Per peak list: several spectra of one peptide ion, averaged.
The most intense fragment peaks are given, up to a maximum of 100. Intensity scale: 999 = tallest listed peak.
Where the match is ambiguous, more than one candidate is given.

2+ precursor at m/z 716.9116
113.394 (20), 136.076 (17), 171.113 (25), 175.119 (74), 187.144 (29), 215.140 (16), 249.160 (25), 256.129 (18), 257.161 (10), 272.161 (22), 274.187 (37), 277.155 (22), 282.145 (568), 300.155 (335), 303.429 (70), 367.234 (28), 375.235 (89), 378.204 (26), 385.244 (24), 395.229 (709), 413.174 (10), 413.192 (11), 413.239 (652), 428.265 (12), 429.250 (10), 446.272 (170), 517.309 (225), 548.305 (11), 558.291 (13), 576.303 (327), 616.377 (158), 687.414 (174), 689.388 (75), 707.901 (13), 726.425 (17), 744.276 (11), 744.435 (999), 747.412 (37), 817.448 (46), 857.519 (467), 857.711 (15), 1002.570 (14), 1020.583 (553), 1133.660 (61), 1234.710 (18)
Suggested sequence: [+27.9949]-AVTLYLGAVAATVR, fairly high
Modified residues: formylation on the N-terminus; Calculated monoisotopic mass: 1431.8086 Da; Explained intensity: 96%; Backbone bonds with an ion: 12 of 13; Protein: Small ribosomal subunit protein uS2 (rpsB, P0A7V0); Organism: Escherichia coli; Residues the ladder does not order: A1-V2
Ions assigned:
mz,ion
136.076,immonium Y
171.113,a2
175.119,y1
187.144,int TL-CO
215.140,int TL
249.160,int LY-CO
257.161,y2-NH3
272.161,a3
274.187,y2
277.155,int LY
282.145,b3-H2O
300.155,b3
375.235,y3
378.204,int TLY
385.244,a4
395.229,b4-H2O
413.239,b4
428.265,y4-H2O
446.272,y4
517.309,y5
548.305,a5
558.291,b5-H2O
576.303,b5
616.377,y6
687.414,y7
689.388,b6
707.901,p-H2O^2
726.425,y8-H2O
744.435,y8
817.448,b8
857.519,y9
1002.570,y10-H2O
1020.583,y10
1133.660,y11
1234.710,y12

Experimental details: Source species: Escherichia coli. Fragmentation = HCD.